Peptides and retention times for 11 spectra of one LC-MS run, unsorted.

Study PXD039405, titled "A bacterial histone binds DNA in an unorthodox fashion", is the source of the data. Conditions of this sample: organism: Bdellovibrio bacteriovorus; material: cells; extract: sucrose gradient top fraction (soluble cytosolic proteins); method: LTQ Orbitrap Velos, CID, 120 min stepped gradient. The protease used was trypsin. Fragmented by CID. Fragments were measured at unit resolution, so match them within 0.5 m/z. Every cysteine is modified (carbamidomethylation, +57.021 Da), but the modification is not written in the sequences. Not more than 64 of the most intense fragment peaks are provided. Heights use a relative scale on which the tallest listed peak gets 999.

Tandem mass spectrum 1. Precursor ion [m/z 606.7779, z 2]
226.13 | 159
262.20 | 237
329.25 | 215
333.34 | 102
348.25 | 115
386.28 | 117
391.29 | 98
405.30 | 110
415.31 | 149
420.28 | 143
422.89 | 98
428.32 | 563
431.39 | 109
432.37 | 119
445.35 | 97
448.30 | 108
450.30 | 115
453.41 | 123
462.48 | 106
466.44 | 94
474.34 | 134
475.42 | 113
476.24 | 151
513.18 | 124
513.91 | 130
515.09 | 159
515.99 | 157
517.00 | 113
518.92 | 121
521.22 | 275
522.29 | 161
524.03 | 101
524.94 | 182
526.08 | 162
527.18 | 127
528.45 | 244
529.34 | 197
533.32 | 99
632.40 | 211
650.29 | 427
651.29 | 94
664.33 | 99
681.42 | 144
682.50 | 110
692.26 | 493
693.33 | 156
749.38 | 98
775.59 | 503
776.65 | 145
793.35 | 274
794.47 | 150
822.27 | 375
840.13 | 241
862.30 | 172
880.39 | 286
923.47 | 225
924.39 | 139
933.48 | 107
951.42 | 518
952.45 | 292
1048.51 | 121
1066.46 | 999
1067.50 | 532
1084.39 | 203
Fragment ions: 1066.46 -> b10; 1067.50 -> b10 13C; 951.42 -> b9; 692.26 -> b6; 650.29 -> y6; 822.27 -> y8; 952.45 -> b9 13C; 880.39 -> b8; 521.22 -> y5; 793.35 -> b7; 262.20 -> y2; 923.47 -> a9; 862.30 -> b8-H2O; 693.33 -> b6 13C; 794.47 -> b7 13C; 420.28 -> y4 or a4; 1048.51 -> b10-H2O or y10-NH3; 448.30 -> b4; 933.48 -> b9-H2O; 533.32 -> y10²⁺; 664.33 -> a6; 391.29 -> b3; 651.29 -> y6 13C
Top candidate: FSRGDETSADK
Match confidence: very high, 99%
Retention time: 25.9 min

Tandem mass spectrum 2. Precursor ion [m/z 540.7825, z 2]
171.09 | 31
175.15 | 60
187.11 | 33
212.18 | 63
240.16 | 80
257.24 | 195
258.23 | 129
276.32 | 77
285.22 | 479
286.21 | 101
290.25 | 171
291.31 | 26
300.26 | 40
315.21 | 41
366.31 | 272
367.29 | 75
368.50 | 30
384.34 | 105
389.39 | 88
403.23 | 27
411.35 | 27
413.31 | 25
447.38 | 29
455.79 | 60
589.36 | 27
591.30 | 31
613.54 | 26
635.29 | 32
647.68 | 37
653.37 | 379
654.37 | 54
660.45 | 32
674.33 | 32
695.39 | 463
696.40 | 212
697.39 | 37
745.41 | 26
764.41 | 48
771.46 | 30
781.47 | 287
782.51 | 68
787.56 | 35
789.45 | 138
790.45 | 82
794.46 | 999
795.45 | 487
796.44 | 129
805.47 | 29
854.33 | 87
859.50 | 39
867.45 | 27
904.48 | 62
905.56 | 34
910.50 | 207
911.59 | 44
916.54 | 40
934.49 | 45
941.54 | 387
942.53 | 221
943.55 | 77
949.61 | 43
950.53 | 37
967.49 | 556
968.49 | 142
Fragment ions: 967.49 -> y8; 653.37 -> y5; 781.47 -> y6; 910.50 -> y7; 968.49 -> y8 13C; 389.39 -> y3; 276.32 -> y2; 782.51 -> y6 13C; 455.79 -> y7²⁺; 654.37 -> y5 13C; 764.41 -> y6-NH3; 934.49 -> b8; 911.59 -> y7 13C; 916.54 -> b8-H2O; 300.26 -> b3; 674.33 -> b6-H2O; 635.29 -> y5-H2O; 171.09 -> b2; 591.30 -> b5; 805.47 -> b7
Top candidate: IGEQYTIEK
Match confidence: very high, 99%
Retention time: 63.1 min

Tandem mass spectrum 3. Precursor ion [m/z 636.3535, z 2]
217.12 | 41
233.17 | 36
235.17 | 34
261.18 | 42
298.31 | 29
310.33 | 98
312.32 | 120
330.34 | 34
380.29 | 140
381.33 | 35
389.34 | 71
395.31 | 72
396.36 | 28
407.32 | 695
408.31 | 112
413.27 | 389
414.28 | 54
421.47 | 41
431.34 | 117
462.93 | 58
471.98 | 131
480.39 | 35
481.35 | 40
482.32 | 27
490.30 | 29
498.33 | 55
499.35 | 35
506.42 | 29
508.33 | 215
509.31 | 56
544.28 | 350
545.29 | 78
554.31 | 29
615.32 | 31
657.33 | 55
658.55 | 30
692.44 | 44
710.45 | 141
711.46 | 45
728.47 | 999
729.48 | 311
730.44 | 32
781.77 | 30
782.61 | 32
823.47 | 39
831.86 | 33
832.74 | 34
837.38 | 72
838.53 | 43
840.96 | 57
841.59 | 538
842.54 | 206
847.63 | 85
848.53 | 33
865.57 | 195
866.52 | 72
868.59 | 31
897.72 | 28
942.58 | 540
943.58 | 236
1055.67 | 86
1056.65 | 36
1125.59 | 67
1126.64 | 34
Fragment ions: 728.47 -> y6; 407.32 -> y3; 942.58 -> y8; 841.59 -> y7; 413.27 -> b4-H2O; 544.28 -> y4 or b5; 729.48 -> y6 13C; 943.58 -> y8 13C; 842.54 -> y7 13C; 865.57 -> b8; 710.45 -> b7-H2O; 471.98 -> y8²⁺; 312.32 -> b3-H2O; 431.34 -> b4; 408.31 -> y3 13C; 310.33 -> y2; 1055.67 -> y9; 847.63 -> b8-H2O; 866.52 -> b8 13C; 389.34 -> y3-H2O; 1125.59 -> b10; 657.33 -> b6; 217.12 -> b2; 1056.65 -> y9 13C; 1126.64 -> b10 13C; 330.34 -> b3; 848.53 -> b8-H2O 13C; 615.32 -> y5
Top candidate: DTLTILAHPYK
Match confidence: very high, 99%
Retention time: 91.6 min

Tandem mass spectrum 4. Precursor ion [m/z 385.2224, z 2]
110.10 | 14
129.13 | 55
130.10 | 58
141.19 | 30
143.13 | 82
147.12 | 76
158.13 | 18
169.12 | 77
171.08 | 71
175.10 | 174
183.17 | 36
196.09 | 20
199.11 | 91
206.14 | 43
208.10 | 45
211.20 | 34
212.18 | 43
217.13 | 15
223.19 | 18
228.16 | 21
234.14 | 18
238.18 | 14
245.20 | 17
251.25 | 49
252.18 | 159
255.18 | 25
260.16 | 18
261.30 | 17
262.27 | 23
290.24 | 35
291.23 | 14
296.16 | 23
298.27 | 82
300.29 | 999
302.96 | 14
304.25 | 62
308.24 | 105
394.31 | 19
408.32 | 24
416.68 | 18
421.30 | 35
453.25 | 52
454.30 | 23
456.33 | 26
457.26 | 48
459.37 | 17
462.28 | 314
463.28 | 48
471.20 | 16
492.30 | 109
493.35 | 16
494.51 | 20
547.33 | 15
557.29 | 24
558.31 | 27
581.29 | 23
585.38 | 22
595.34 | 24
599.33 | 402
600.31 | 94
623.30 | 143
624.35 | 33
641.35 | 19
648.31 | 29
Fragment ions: 300.29 -> y5²⁺; 599.33 -> y5; 462.28 -> y4; 623.30 -> b6; 492.30 -> b5; 308.24 -> b3; 600.31 -> y5 13C; 143.13 -> a2; 147.12 -> y1; 171.08 -> b2; 130.10 -> y1-NH3; 129.13 -> y1-H2O; 463.28 -> y4 13C; 290.24 -> b3-H2O; 421.30 -> b4; 624.35 -> b6 13C; 595.34 -> a6; 581.29 -> y5-H2O; 493.35 -> b5 13C
Top candidate: GIHLAMK
Match confidence: very high, 99%
Retention time: 42.2 min

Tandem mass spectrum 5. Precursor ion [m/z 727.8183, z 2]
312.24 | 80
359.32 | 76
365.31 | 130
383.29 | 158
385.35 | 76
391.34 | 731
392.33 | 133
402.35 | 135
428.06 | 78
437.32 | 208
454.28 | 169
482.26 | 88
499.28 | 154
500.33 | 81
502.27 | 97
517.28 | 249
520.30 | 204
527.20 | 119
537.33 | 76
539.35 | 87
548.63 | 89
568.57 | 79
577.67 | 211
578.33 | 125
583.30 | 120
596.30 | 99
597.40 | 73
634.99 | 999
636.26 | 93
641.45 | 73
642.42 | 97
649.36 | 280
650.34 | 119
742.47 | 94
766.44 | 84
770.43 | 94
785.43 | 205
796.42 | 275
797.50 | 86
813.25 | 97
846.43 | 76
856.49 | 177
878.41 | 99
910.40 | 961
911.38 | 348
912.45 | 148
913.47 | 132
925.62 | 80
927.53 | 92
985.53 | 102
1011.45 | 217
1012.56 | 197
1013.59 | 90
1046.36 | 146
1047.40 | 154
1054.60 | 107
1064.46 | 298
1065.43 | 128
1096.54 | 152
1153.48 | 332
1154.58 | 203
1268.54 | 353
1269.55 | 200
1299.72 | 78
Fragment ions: 634.99 -> y10²⁺; 910.40 -> y7; 391.34 -> y3; 1268.54 -> y10; 911.38 -> y7 13C; 1153.48 -> y9; 1064.46 -> b9; 649.36 -> y5; 796.42 -> y6; 517.28 -> a5; 520.30 -> y4; 1154.58 -> y9 13C; 1269.55 -> y10 13C; 1047.40 -> b9-NH3; 1096.54 -> y8; 1046.36 -> b9-H2O; 392.33 -> y3 13C; 1065.43 -> b9 13C; 650.34 -> y5 13C; 527.20 -> b5-H2O; 502.27 -> y4-H2O; 797.50 -> y6 13C; 359.32 -> b4; 641.45 -> b6-H2O
Top candidate: SVDGWNM[+15.9949]EEPFK
Match confidence: very high, 99%
Retention time: 96.5 min

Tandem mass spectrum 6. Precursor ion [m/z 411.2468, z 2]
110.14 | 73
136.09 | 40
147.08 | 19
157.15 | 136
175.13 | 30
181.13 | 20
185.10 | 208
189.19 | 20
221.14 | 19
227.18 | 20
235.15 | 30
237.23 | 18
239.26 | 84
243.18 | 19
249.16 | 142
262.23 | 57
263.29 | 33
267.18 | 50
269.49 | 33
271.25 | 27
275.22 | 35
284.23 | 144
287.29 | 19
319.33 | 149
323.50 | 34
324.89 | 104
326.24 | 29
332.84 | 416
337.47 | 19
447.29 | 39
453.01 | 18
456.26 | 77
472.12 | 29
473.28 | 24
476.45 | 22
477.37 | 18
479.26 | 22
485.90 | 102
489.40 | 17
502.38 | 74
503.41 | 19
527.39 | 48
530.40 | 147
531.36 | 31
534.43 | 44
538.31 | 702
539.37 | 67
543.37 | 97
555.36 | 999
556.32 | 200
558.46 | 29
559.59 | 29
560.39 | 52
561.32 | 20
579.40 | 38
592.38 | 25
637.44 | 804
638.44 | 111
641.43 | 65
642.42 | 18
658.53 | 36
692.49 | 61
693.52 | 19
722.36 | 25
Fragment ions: 637.44 -> y5; 538.31 -> y4; 185.10 -> b2; 319.33 -> y5²⁺; 284.23 -> b3; 157.15 -> a2 or y1-H2O; 638.44 -> y5 13C; 543.37 -> b5-NH3; 539.37 -> y4 13C; 262.23 -> y2; 560.39 -> b5; 136.09 -> Y immonium; 447.29 -> b4; 175.13 -> y1; 561.32 -> b5 13C
Top candidate: ALVYLSR
Match confidence: high, 95%
Retention time: 72.5 min

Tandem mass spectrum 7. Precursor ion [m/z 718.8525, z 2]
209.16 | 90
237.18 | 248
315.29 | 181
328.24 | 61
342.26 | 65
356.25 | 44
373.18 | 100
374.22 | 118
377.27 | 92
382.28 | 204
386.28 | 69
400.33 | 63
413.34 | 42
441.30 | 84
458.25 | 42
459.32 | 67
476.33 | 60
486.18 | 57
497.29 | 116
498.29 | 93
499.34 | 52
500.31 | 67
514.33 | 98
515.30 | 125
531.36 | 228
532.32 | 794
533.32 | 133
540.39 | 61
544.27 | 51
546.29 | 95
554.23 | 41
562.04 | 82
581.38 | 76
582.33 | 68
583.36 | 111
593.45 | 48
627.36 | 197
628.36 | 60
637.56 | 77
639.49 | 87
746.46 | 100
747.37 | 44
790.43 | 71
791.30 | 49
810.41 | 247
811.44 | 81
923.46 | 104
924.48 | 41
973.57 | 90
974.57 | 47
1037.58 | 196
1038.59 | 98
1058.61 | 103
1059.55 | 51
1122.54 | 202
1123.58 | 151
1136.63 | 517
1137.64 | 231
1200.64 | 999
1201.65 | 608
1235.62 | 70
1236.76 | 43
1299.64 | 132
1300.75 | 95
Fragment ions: 1200.64 -> y10; 1201.65 -> y10 13C; 237.18 -> b2; 810.41 -> y7; 382.28 -> b3-H2O; 1122.54 -> b9; 627.36 -> b5; 1037.58 -> y9; 315.29 -> y3; 1123.58 -> b9 13C; 1299.64 -> y11; 497.29 -> b4-NH3; 923.46 -> y8; 1038.59 -> y9 13C; 514.33 -> b4; 1300.75 -> y11 13C; 209.16 -> a2; 562.04 -> b9²⁺; 811.44 -> y7 13C; 790.43 -> b6; 386.28 -> y4; 500.31 -> y5; 400.33 -> b3; 628.36 -> b5 13C; 924.48 -> y8 13C
Top candidate: HVYNLYM[+15.9949]NAPAK
Match confidence: very high, 99%
Retention time: 56.0 min

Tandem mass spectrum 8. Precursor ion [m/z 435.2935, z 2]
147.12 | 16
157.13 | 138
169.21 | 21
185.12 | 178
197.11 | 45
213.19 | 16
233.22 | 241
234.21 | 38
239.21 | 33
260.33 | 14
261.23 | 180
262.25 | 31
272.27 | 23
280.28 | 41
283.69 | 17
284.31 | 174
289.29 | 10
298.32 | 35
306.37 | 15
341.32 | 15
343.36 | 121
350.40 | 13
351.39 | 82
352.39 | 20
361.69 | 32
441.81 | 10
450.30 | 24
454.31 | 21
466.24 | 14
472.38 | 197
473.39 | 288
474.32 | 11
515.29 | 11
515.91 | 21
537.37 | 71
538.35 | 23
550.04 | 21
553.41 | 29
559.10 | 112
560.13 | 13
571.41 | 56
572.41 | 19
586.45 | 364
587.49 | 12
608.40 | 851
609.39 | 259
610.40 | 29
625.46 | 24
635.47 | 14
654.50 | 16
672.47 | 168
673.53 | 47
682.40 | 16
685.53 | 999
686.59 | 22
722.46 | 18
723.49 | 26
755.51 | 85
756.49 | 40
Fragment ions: 685.53 -> y7; 586.45 -> y6; 473.39 -> y5; 185.12 -> b2; 284.31 -> b3; 157.13 -> a2; 343.36 -> y7²⁺; 553.41 -> b6; 723.49 -> b8; 686.59 -> y7 13C; 454.31 -> b5; 587.49 -> y6 13C; 474.32 -> y5 13C
Top candidate: AIVIGVGLK
Match confidence: very high, 99%
Retention time: 93.9 min

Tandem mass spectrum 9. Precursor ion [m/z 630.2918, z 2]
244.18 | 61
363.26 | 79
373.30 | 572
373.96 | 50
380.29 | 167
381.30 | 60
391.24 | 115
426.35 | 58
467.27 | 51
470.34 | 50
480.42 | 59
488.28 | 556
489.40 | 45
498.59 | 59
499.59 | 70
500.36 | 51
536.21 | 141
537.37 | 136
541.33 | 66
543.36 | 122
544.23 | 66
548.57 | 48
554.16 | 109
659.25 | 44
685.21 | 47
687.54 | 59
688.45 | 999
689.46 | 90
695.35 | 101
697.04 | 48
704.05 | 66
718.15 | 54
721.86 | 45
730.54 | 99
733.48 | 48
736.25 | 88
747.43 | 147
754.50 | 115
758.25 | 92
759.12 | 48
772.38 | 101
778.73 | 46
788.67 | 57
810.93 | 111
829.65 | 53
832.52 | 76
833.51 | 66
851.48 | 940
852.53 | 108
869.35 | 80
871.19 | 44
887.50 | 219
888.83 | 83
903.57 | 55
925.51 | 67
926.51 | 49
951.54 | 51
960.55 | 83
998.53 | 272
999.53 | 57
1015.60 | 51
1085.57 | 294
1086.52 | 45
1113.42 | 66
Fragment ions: 688.45 -> y6; 851.48 -> y7; 373.30 -> y3; 488.28 -> y4; 1085.57 -> y9; 998.53 -> y8; 887.50 -> b8; 543.36 -> y9²⁺; 391.24 -> b4-H2O; 852.53 -> y7 13C; 772.38 -> b7; 689.46 -> y6 13C; 869.35 -> b8-H2O; 1113.42 -> b10; 244.18 -> b3-H2O; 426.35 -> y7²⁺; 999.53 -> y8 13C; 470.34 -> y4-H2O; 489.40 -> y4 13C; 1086.52 -> y9 13C; 659.25 -> b6
Top candidate: SSSFYSLDPEK
Match confidence: very high, 99%
Retention time: 89.8 min

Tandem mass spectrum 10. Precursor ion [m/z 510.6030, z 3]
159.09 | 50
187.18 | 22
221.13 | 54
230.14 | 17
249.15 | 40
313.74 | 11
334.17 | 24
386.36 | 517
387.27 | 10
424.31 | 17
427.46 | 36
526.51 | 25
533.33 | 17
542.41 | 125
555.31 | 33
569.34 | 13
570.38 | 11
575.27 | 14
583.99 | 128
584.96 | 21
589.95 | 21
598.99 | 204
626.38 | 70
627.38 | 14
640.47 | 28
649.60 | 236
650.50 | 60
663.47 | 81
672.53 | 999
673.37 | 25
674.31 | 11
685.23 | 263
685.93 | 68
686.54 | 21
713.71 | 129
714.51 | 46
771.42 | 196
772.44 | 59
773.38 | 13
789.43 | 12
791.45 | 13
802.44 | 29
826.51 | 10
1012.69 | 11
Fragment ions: 672.53 -> y13²⁺; 598.99 -> y12²⁺; 713.71 -> y14-NH3²⁺; 542.41 -> y11²⁺; 663.47 -> y13-H2O²⁺; 626.38 -> y6; 159.09 -> a2; 555.31 -> y5; 334.17 -> b3; 187.18 -> b2; 589.95 -> y12-H2O²⁺; 627.38 -> y6 13C; 791.45 -> b8; 826.51 -> y8
Top candidate: SVM[+15.9949]LAADSIALGHTK
Match confidence: very high, 99%
Retention time: 80.2 min

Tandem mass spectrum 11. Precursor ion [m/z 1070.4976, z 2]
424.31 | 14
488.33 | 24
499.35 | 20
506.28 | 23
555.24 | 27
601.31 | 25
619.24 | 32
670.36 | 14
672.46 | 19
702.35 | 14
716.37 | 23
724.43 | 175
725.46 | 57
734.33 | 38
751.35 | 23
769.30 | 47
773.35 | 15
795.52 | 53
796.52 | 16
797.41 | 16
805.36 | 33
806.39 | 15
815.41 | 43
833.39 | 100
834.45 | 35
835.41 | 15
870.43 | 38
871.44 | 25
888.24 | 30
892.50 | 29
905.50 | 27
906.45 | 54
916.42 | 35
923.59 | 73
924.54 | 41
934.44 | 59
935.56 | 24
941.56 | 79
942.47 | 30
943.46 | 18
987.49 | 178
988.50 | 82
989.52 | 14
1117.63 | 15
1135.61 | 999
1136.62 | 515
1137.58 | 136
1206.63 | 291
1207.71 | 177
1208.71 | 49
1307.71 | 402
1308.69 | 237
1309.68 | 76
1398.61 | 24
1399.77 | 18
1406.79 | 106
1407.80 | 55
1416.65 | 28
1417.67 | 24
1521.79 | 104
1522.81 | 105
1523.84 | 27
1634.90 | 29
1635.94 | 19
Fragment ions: 1135.61 -> y11; 1136.62 -> y11 13C; 1307.71 -> y13; 1206.63 -> y12; 1308.69 -> y13 13C; 987.49 -> b10-H2O; 1207.71 -> y12 13C; 724.43 -> y7; 1406.79 -> y14; 1522.81 -> y15 13C; 1521.79 -> y15; 833.39 -> b8; 988.50 -> b10-H2O 13C; 923.59 -> y9; 934.44 -> b9; 725.46 -> y7 13C; 1407.80 -> y14 13C; 795.52 -> y8; 815.41 -> b8-H2O; 924.54 -> y9 13C; 734.33 -> b7; 916.42 -> b9-H2O; 834.45 -> b8 13C; 805.36 -> a8; 619.24 -> b6; 1634.90 -> y16; 1416.65 -> b14; 905.50 -> y9-H2O; 601.31 -> b6-H2O; 1417.67 -> b14 13C; 1398.61 -> b14-H2O; 935.56 -> b9 13C; 488.33 -> b5-H2O; 506.28 -> b5; 716.37 -> b7-H2O; 499.35 -> y5; 1635.94 -> y16 13C; 1399.77 -> b14-H2O 13C; 796.52 -> y8 13C; 1117.63 -> y11-H2O; 424.31 -> y4-H2O
Top candidate: GM[+15.9949]EGDIDVTAPDQAPQGPTPK
Match confidence: very high, 99%
Retention time: 83.7 min